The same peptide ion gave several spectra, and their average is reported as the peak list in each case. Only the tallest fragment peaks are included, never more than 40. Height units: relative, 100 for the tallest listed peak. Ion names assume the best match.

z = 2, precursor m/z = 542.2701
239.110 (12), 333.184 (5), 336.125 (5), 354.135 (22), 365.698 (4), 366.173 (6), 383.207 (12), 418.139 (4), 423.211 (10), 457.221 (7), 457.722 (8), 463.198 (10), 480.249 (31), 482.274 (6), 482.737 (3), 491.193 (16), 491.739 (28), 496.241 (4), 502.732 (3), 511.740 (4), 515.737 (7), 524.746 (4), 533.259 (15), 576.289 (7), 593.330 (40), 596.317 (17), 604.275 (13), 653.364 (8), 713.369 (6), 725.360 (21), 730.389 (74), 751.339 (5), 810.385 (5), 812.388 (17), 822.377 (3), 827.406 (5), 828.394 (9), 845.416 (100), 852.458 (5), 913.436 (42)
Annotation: 845.42 y7, 730.39 y6, 593.33 y5, 480.25 y4, 491.74 y8^2+, 354.14 b3, 491.19 b4, 533.26 precursor-18^2+, 604.28 b5, 239.11 b2, 463.20 a4, 423.21 y7^2+, 828.39 y7-17, 576.29 a5, 366.17 internal DHI, 713.37 y6-17, 827.41 y7-18, 336.13 b3-18, 333.18 y3, 751.34 b6, 365.70 y6^2+, 822.38 b7, 482.74 y8-18^2+
Candidates, best first:
#1 THDHIFASR | very strong
Modified residues: none
Chemical formula: C47H70N16O14
Explained intensity: 71%
Cleavages seen: 7 of 8
Residues whose order the peaks leave open: S8-R9

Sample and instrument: This one is from Zea mays. Fragmentation: CID.